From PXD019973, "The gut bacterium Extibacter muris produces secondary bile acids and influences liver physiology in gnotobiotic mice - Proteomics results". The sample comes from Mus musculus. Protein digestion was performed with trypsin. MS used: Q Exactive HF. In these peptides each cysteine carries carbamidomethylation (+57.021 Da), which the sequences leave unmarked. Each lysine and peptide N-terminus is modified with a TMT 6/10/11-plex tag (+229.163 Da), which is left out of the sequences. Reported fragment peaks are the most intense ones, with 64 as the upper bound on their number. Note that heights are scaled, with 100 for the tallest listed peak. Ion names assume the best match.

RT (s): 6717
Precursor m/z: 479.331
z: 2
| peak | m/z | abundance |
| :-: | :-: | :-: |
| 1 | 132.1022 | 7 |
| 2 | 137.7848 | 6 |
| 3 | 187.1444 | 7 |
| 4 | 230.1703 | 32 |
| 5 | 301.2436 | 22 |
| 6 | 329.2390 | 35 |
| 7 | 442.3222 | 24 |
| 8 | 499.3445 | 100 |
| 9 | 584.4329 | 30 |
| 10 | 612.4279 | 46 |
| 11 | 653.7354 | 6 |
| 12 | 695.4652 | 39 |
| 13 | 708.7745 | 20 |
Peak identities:
y1 +L	132.1022
b1 +V	329.2390
b2 +L	442.3222
b3 +G	499.3445
b4 +L	612.4279
b5-H2O	695.4652
a1	301.2436
a4	584.4329
cleaved tag	230.1703
Best match: VLGLTLL [almost certain, 98%]
Elemental formula: C43[13C]4H85N8[15N]O11
Calculated monoisotopic mass: 956.6473 Da
Bonds covered: 5 of 6
Precursor neutral mass: 956.647 Da
Termini: one end was not made by the enzyme